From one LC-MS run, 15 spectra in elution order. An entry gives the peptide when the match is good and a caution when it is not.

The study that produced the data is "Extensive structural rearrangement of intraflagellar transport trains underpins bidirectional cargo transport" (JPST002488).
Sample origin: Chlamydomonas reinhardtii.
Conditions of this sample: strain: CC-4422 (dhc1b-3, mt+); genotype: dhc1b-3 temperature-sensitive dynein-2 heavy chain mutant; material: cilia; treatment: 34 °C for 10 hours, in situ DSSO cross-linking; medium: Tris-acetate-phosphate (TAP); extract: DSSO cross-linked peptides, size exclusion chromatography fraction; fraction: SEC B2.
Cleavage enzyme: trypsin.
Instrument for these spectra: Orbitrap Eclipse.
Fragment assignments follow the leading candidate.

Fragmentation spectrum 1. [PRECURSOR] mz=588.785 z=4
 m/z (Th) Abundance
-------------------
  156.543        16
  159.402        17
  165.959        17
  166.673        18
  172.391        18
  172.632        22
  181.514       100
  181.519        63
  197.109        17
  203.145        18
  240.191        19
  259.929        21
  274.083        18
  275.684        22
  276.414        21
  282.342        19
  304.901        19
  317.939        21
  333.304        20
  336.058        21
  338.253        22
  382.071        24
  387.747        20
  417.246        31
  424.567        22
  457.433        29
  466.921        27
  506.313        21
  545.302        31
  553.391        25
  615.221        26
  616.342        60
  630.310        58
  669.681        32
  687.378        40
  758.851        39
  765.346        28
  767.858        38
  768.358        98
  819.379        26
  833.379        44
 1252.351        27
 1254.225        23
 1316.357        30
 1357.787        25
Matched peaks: 417.25 y3, 545.30 y4, 616.34 y5, 630.31 b11++, 687.38 y6, 758.85 b14-H2O++, 767.86 b14++, 833.38 b15++
Putative peptide: LREVEHEHSAAMSGMAAQLER
Reliability: 0.90
Competing matches: none close
Chemical formula: C96H158N32O33S2
Residues the ladder does not order: L1-A11, M12-G14, L19-R21

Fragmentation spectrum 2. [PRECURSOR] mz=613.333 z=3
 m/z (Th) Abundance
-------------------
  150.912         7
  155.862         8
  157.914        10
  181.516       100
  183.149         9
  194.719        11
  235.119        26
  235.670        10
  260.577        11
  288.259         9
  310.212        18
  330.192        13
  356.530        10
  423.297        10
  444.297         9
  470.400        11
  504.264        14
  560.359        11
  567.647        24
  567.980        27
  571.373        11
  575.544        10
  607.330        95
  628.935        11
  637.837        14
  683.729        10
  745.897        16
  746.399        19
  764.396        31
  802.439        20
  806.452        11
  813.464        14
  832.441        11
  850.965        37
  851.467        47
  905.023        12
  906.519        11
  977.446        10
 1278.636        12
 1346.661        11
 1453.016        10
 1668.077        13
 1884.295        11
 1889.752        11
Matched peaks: 235.12 b2, 310.21 int PIV, 330.19 b3-H2O, 423.30 int PIVL, 504.26 y9++, 560.36 b5, 567.65 y16+++, 567.98 y16+++ isotope, 607.33 p-H2O+++, 745.90 y14++, 746.40 y14++ isotope, 764.40 y7, 802.44 y15++, 813.46 b8-H2O, 850.97 y16++, 851.47 y16++ isotope, 1278.64 y12
Putative peptide: HPIVLVGDDKGC(+57.02)VTSLK
Reliability: 0.90
Competing matches: none close
Chemical formula: C80H136N22O25S
Residues the ladder does not order: V4-L5, V6-D8, D9-K10, G11-K17

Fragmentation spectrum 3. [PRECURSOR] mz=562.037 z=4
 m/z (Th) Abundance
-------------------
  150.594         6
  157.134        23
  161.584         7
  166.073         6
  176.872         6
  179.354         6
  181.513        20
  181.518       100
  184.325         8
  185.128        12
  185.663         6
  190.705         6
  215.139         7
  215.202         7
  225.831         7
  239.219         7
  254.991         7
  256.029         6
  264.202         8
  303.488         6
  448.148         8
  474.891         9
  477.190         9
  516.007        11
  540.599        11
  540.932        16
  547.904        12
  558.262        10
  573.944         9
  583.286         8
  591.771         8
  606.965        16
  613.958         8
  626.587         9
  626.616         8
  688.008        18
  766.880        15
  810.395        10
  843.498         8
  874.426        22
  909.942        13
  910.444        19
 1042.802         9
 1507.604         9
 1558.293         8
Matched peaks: 157.13 a2, 185.13 b2, 516.01 y19++++, 540.60 y14+++, 540.93 y14+++ isotope, 583.29 y16+++, 606.97 y17+++, 766.88 y13++, 810.40 y14++, 874.43 y16++, 909.94 y17++, 910.44 y17++ isotope
Putative peptide: ALIEAGASC(+57.02)VHFEDQLASAKK
Reliability: 0.90
Competing matches: none close
Chemical formula: C97H157N27O32S
Residues the ladder does not order: A1-L2, I3-E4, G6-A7, C9-K21

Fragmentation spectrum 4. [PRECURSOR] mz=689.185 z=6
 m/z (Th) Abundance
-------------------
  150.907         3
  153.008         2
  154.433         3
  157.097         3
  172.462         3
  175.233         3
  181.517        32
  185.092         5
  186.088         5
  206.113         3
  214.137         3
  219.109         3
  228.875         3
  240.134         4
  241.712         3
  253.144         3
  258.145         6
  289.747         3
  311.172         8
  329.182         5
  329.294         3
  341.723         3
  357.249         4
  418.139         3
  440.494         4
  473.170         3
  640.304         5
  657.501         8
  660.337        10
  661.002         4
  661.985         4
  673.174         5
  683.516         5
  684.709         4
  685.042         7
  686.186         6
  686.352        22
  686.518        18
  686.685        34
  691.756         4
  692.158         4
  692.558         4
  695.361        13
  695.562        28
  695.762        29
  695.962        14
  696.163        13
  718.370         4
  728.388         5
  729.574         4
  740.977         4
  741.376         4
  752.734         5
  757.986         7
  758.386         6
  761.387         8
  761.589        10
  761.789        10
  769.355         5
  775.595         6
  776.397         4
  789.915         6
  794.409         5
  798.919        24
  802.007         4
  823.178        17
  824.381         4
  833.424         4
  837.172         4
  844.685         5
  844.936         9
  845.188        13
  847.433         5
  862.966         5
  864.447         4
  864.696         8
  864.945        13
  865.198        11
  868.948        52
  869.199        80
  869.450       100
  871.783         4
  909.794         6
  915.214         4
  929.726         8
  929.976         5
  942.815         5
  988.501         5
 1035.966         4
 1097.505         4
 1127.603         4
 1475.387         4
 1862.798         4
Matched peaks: 157.10 b2, 240.13 b3-H2O, 258.15 b3, 311.17 b4-H2O, 329.18 b4, 357.25 y3, 640.30 b8-H2O, 684.71 y19+++, 685.04 y19+++ isotope, 686.19 p-H2O^6, 686.35 p-NH3^6, 686.52 p-NH3^6 isotope, 686.69 p-NH3^6 2nd isotope, 728.39 y20+++, 789.92 y15-H2O++, 798.92 y15++, 824.38 b10-H2O, 833.42 y23+++, 862.97 y16++, 1097.51 b22++, 1127.60 y21++
Putative peptide: VGTASGGQPSVVQHVDLDEAMDVLKPSPSNRPSDSSKPLK
Reliability: 0.90
Competing matches: none close
Chemical formula: C175H289N51O62S
Residues the ladder does not order: V1-G2, S5-L17, D18-E19, V23-L24, P26-K37, P38-K40

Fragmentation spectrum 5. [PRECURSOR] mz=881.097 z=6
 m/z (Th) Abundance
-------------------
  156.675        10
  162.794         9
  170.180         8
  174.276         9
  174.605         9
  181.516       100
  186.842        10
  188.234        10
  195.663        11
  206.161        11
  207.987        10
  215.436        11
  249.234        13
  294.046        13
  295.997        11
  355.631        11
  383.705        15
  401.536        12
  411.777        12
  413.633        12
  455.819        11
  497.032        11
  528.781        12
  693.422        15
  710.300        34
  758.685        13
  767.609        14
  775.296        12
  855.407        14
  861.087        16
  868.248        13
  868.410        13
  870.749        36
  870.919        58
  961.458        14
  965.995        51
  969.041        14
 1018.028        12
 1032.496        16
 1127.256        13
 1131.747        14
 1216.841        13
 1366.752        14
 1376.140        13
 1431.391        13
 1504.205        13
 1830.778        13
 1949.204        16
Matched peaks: nothing assigned
Putative peptide: unassigned

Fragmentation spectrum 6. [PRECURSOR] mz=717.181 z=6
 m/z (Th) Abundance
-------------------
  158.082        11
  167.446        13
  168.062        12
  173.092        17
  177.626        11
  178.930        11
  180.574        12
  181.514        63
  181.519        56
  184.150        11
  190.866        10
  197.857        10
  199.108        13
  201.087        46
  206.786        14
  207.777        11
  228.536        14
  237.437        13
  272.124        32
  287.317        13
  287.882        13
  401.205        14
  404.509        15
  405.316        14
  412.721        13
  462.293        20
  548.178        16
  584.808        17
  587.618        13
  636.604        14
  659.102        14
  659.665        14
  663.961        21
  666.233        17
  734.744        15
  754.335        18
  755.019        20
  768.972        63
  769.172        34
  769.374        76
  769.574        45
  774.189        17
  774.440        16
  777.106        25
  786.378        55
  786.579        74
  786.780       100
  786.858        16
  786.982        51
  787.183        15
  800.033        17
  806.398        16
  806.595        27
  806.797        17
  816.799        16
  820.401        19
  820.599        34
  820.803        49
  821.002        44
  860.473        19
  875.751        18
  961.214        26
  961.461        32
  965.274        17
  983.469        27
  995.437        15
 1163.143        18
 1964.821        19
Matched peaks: nothing assigned
Putative peptide: unidentified

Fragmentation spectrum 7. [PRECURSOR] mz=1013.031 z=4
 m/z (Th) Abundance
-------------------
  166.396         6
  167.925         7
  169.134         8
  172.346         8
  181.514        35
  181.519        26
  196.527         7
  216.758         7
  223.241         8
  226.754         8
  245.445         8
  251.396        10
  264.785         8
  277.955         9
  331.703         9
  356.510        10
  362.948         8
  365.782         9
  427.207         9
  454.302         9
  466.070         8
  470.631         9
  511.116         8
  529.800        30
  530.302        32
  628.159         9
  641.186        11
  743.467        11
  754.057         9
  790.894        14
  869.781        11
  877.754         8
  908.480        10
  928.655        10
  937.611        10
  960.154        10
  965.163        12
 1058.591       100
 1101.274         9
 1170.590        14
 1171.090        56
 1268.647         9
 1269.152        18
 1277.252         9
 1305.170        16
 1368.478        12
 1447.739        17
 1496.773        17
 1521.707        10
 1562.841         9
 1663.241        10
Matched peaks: 529.80 y10++, 530.30 y10++ isotope, 743.47 y7, 790.89 b15++, 869.78 b25+++, 1058.59 y10, 1170.59 b22++, 1268.65 b24++, 1269.15 b24++ isotope
Putative peptide: SVSPEKAPDQPTTIEIAFEKGNPVAIDGVPMSPATILTK
Reliability: 0.60
Competing matches: none close

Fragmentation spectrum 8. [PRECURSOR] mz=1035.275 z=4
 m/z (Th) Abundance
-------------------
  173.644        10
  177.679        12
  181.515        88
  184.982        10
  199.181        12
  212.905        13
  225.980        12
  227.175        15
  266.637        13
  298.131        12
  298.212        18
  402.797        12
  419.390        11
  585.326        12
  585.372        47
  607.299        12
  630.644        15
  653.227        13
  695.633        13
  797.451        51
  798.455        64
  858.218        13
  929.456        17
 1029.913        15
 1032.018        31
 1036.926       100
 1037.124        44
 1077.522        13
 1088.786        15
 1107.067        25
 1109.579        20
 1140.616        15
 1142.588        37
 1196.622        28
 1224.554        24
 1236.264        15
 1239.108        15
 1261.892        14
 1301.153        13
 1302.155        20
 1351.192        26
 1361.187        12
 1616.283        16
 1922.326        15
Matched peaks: nothing assigned
Putative peptide: unidentified

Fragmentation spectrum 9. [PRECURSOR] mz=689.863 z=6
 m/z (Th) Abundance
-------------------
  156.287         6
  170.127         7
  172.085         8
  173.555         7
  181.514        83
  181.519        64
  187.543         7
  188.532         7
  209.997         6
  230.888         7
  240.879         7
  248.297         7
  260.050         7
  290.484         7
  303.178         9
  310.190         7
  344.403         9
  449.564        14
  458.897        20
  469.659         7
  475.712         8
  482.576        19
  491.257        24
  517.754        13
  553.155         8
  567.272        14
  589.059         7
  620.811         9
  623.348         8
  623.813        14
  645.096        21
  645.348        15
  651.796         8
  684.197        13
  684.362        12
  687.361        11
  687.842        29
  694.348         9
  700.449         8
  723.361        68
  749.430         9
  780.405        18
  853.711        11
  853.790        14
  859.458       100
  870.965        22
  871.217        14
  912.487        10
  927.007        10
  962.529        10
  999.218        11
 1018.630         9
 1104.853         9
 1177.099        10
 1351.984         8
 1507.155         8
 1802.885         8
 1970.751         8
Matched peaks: 303.18 y3, 458.90 b12+++, 482.58 b13+++, 491.26 y5, 567.27 b10++, 623.81 b11++, 687.84 b12++, 723.36 b13++, 859.46 y24+++
Putative peptide: C(+57.02)C(+57.02)ALLHGHLALQALPALRVPDLSGALFHTYLAYSTGAR
Reliability: 0.60
Competing matches: none close

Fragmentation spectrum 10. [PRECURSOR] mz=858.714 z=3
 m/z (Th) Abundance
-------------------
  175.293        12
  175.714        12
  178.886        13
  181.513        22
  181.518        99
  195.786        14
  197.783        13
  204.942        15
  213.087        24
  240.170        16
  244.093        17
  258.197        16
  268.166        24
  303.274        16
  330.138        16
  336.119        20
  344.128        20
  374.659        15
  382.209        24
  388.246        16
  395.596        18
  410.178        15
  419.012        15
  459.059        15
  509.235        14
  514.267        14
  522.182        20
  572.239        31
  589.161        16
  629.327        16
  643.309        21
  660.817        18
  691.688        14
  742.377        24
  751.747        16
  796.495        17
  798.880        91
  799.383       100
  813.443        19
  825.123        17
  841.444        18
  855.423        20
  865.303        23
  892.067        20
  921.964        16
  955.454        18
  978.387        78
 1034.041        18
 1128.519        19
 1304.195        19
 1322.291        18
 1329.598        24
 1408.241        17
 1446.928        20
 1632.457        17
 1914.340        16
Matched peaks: 244.09 b3, 268.17 int IPG, 336.12 int GYD, 344.13 int PDM, 382.21 int PGIN, 514.27 y4, 522.18 b5, 643.31 y5, 742.38 y6, 798.88 y15++, 799.38 y15++ isotope, 841.44 y7, 855.42 y16++, 865.30 b8, 978.39 b9, 1128.52 y10, 1329.60 y12
Putative peptide: DAGYDPDMIPGINSGDDVVEFYGK
Reliability: 0.90
Competing matches: none close
Chemical formula: C113H164N26O41S
Residues the ladder does not order: D1-G3, Y4-D5, P6-M8, P10-I12, N13-S14, G15-D17, F21-K24

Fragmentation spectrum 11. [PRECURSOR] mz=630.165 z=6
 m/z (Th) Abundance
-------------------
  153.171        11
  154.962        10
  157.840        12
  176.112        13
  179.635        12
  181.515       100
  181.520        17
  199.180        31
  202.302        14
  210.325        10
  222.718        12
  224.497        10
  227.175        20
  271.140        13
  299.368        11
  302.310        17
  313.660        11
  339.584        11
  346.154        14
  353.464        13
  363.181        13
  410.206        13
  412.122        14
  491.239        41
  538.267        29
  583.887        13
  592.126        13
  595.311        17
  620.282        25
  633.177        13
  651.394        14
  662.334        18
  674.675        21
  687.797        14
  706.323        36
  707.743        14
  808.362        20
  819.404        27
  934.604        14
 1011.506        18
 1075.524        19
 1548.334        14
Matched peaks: 199.18 a2, 227.18 b2, 271.14 int AAAG, 346.15 y3-NH3, 363.18 y3, 491.24 y5, 620.28 y6, 706.32 int PTYC(+57.02)AL, 808.36 y8, 819.40 b7
Putative peptide: LLPTYC(+57.02)ALLQQLAAAGAPEVQLHEPVLATSEGAGMR
Reliability: 0.60
Competing matches: none close

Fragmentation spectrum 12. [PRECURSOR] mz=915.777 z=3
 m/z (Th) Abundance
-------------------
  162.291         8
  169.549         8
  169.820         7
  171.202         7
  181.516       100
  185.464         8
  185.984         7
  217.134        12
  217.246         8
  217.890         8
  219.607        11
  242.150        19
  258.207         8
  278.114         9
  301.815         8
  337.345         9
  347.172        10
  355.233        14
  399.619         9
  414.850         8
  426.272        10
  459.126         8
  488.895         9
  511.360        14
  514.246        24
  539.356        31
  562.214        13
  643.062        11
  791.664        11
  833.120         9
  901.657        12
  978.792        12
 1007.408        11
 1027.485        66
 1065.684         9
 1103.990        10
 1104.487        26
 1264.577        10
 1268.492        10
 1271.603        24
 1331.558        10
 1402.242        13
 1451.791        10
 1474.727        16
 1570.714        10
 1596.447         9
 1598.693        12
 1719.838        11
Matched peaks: 242.15 b3, 355.23 b4, 511.36 a6, 514.25 y9++, 539.36 b6, 562.21 int PADYD, 1027.49 y9, 1103.99 y19++, 1104.49 y19++ isotope, 1271.60 y11, 1474.73 b14
Putative peptide: GLALLAPADYDPYNPFPFGGTTEYR
Reliability: 0.60
Competing matches: none close

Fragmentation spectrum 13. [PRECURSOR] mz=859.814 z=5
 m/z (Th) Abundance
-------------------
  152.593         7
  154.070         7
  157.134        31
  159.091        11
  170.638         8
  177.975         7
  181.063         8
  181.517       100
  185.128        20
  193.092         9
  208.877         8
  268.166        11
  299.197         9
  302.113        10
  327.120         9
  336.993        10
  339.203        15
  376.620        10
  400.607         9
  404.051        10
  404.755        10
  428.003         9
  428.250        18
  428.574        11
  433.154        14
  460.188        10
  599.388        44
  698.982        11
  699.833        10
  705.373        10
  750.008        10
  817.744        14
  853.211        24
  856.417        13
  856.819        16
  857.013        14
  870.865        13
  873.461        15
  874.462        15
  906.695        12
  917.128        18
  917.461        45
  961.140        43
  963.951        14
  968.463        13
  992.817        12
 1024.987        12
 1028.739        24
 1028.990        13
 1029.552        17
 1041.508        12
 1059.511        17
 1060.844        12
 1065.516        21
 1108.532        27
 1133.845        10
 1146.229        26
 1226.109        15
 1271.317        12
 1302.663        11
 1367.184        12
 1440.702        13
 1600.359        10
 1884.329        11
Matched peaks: 157.13 a2, 159.09 imm(W), 185.13 b2, 268.17 b3-H2O, 339.20 b4-H2O, 428.25 b5, 433.15 int MDW, 460.19 int QMAE, 599.39 y5, 856.42 p-NH3^5, 873.46 y7, 874.46 y7 isotope, 917.13 y23+++, 917.46 y23+++ isotope, 1029.55 y9, 1041.51 y26+++, 1440.70 y24++
Putative peptide: ALTAAMDWLEANQMAEVEEFEHHLKELEGVC(+57.02)NPIITR
Reliability: 0.90
Competing matches: none close
Chemical formula: C187H292N50O60S3
Residues the ladder does not order: A1-L2, T3-A5, M6-A11, N12-Q13, A15-E28, G29-V30, C31-N32, P33-R37

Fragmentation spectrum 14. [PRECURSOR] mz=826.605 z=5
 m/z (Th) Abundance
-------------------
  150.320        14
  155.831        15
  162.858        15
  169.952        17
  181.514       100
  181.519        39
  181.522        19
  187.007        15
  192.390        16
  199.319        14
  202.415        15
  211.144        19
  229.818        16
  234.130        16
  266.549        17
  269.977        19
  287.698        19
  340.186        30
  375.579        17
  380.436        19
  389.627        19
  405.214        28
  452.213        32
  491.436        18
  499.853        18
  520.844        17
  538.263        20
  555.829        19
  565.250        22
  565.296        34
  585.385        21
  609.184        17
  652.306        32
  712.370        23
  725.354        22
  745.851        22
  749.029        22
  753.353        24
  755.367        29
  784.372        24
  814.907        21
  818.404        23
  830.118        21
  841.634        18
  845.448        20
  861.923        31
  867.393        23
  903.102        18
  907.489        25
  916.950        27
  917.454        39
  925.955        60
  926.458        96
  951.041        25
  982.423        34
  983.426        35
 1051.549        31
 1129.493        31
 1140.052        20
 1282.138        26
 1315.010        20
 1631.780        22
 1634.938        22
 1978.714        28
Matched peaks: 340.19 int PLE, 452.21 int PPQE, 538.26 y4, 565.25 y9++, 565.30 int PPQEL, 652.31 y5, 712.37 int PPQELF, 753.35 y6, 784.37 y13++, 861.92 b17++, 867.39 y7, 916.95 b18-H2O++, 917.45 b18-H2O++ isotope, 925.96 b18++, 926.46 b18++ isotope, 982.42 y8, 983.43 y8 isotope, 1129.49 y9, 1140.05 y19++
Putative peptide: QFAAQDVAELVHGEGVAQPPQELFPLEVFDNTNFESR
Reliability: 0.90
Competing matches: none close
Chemical formula: C185H274N48O60
Residues the ladder does not order: Q1-A17, P19-F24, P25-V28, F34-R37

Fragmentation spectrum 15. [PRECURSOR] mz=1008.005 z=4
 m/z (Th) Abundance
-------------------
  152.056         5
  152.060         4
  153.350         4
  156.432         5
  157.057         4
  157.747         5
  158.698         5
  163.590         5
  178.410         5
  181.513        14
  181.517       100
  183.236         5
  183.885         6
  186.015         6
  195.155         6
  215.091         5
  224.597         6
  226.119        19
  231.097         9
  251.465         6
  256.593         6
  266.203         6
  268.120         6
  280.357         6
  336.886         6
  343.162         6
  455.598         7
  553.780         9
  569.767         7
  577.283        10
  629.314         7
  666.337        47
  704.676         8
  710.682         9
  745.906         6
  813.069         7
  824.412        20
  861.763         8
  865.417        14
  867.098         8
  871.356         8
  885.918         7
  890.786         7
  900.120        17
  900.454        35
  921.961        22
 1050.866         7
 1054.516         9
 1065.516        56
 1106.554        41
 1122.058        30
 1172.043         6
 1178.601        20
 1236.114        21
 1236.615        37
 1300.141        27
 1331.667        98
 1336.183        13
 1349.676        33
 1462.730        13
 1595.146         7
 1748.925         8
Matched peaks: 226.12 int PQ, 231.10 b2, 343.16 int DQV, 553.78 y9++, 577.28 b18+++, 666.34 y11++, 710.68 b22+++, 824.41 b25+++, 865.42 b18++, 867.10 b26+++, 900.12 b27+++, 900.45 b27+++ isotope, 921.96 b19++, 1065.52 b22++, 1106.55 y9, 1122.06 b23++, 1178.60 b24++, 1236.11 b25++, 1236.62 b25++ isotope, 1300.14 b26++, 1331.67 y11, 1349.68 b27++
Putative peptide: TEGAAGGAGTRREDVVMAIATDLLDQVPQPFNLEEVMK
Reliability: 0.90
Competing matches: none close
Chemical formula: C172H282N48O59S2
Residues the ladder does not order: T1-E2, G3-A18, A20-D22, P28-Q29, P30-K38